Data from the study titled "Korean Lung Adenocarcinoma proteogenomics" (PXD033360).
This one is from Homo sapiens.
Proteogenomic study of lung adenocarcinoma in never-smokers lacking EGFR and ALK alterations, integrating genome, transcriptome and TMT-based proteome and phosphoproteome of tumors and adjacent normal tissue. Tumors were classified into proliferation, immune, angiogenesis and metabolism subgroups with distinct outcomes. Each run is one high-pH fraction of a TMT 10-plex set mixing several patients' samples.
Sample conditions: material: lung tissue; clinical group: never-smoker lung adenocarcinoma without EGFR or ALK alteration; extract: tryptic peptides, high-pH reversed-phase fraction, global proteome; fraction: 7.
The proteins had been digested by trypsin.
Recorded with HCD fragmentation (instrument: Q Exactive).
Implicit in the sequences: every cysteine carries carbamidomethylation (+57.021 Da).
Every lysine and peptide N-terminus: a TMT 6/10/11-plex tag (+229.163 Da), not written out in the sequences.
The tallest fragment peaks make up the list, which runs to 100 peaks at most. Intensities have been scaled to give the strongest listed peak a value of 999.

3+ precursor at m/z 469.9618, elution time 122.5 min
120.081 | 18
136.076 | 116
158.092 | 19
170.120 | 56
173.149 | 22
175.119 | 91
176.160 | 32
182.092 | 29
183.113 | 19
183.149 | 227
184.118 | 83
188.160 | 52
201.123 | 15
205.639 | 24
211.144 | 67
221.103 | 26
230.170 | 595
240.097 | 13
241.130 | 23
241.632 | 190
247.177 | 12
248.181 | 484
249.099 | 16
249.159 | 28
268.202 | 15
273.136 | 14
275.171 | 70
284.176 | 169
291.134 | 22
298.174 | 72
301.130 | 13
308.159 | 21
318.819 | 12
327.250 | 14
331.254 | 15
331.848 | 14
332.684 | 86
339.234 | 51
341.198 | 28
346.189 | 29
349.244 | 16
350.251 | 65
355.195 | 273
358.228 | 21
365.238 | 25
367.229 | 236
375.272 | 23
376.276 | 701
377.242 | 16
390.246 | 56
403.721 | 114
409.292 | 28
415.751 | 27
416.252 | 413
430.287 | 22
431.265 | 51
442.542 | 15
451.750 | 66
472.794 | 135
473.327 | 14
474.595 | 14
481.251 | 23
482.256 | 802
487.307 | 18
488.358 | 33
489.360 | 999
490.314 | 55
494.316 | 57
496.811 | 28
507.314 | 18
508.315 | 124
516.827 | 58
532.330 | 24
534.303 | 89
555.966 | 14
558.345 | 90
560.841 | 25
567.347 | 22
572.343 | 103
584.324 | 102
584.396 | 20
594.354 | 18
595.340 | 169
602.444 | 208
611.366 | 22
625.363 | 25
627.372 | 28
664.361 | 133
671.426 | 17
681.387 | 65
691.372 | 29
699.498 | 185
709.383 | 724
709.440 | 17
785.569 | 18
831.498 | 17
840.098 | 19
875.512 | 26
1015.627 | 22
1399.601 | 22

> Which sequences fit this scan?
HDLNPLIK [99%]

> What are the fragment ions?
y(1) at 376.276 | y(2) at 489.360 | y(3) at 602.444 | y(4) at 699.498 | y(4)++ at 350.251 | b(1) at 367.229 | b(1)++ at 184.118 | b(2) at 482.256 | b(2)++ at 241.632 | b(3) at 595.340 | b(3)++ at 298.174 | b(4) at 709.383 | b(4)++ at 355.195 | b(5)++ at 403.721 | b(4)-H2O at 691.372 | b(4)-H2O++ at 346.189 | b(6)-NH3++ at 451.750 | a(1) at 339.234 | a(3) at 567.347 | a(4) at 681.387 | int(PL-CO) at 183.149 | int(PL) at 211.144 | intact tag at 230.170

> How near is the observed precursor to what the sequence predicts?
Error in ppm: -1.1 (calculated m/z 469.9623).

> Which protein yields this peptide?
Cation-independent mannose-6-phosphate receptor (IGF2R, P11717), residues 184 to 191.

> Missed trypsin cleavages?
None were missed.